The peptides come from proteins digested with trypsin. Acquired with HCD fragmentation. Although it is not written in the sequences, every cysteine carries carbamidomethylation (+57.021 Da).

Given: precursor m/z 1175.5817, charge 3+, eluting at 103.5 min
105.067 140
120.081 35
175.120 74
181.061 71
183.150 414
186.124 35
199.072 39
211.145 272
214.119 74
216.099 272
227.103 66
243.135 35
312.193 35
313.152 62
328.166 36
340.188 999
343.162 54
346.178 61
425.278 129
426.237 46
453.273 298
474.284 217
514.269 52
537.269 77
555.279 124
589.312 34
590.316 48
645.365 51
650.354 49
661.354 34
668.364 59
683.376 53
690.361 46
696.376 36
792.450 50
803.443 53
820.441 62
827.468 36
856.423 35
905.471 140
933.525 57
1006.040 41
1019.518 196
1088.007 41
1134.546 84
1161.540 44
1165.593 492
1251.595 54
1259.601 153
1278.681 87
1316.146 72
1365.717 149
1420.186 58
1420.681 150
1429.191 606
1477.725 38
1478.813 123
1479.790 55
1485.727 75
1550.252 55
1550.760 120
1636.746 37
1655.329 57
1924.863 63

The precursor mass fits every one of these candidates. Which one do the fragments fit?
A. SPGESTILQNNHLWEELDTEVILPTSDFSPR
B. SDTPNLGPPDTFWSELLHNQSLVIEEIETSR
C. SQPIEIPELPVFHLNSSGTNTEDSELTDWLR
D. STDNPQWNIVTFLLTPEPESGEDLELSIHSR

C - SQPIEIPELPVFHLNSSGTNTEDSELTDWLR.

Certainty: confident
Peak identities:
120.081: immonium F
175.120: y1
199.072: b2-NH3
216.099: b2
313.152: b3
340.188: int. PIE
426.237: b4
453.273: int. PIEI
474.284: y3
537.269: b5-H2O
555.279: b5
589.312: y4
650.354: b6-H2O
668.364: b6
683.376: int. PELPVF
690.361: y5
803.443: y6
1019.518: y8
1088.007: y19^2
1134.546: y9
1161.540: y20^2
1259.601: y22^2
1316.146: y23^2
1420.186: y25-H2O^2
1420.681: y25-NH3^2
1429.191: y25^2
1485.727: y26^2
1550.252: y27^2
1550.760: y27^2 13C
1636.746: y14
1655.329: y29^2
1924.863: y17